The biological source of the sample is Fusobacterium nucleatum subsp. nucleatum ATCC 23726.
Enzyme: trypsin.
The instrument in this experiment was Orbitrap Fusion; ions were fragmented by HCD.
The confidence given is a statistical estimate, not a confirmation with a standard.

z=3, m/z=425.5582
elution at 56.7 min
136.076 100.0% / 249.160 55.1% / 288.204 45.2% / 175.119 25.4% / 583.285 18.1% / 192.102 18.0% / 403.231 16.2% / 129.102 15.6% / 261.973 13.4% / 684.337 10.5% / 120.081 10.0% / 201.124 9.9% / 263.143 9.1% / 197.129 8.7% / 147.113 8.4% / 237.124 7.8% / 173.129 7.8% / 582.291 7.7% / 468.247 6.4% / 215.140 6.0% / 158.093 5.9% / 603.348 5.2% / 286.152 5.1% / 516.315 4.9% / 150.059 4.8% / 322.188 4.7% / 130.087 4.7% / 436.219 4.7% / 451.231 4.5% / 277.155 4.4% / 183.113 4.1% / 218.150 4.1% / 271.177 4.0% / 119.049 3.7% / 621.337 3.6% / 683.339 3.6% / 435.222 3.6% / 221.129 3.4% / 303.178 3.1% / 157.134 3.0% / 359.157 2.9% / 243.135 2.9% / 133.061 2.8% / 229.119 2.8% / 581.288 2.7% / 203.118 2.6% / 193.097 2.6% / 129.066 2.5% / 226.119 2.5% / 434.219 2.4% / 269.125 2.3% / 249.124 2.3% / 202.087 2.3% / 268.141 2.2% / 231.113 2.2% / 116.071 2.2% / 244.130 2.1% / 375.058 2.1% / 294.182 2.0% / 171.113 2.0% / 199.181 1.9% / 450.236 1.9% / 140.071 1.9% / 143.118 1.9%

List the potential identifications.
EIKDDASLDLR
Assignment confidence: confident

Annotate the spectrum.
{"175.119": "y1 +R", "288.204": "y2 +L", "403.231": "y3 +D", "516.315": "y4 +L", "603.348": "y5 +S", "243.135": "b2 +EI", "158.093": "y1-NH3", "271.177": "y2-NH3", "468.247": "b4-H2O", "215.140": "a2", "359.157": "int(KDD)"}

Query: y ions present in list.
y1, y2, y3, y4 and y5.